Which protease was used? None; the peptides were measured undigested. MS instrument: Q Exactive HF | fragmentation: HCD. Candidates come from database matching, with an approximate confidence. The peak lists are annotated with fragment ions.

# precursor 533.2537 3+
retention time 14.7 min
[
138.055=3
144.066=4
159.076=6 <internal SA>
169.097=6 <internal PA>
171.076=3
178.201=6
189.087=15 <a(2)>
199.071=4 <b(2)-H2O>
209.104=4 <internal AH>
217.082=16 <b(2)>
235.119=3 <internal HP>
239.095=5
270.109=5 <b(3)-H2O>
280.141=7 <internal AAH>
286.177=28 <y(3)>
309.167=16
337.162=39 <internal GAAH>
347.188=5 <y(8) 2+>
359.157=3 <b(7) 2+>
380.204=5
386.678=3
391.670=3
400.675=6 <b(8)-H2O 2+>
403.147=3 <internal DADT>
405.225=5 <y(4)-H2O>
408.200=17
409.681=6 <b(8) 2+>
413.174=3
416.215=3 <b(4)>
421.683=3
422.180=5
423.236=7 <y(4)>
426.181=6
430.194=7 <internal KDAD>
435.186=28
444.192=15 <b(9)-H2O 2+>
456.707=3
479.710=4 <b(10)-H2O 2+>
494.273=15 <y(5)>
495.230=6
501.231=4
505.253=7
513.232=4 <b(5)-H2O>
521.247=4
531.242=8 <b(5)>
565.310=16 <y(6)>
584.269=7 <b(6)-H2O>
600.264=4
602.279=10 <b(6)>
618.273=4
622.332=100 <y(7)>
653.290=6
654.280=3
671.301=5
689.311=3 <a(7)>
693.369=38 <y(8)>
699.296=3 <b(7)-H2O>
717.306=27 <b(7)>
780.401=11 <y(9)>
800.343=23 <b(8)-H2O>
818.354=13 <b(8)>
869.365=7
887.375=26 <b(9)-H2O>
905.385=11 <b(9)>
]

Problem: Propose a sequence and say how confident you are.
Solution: DTAKDADTSAGAAHPAV (confidence 99%)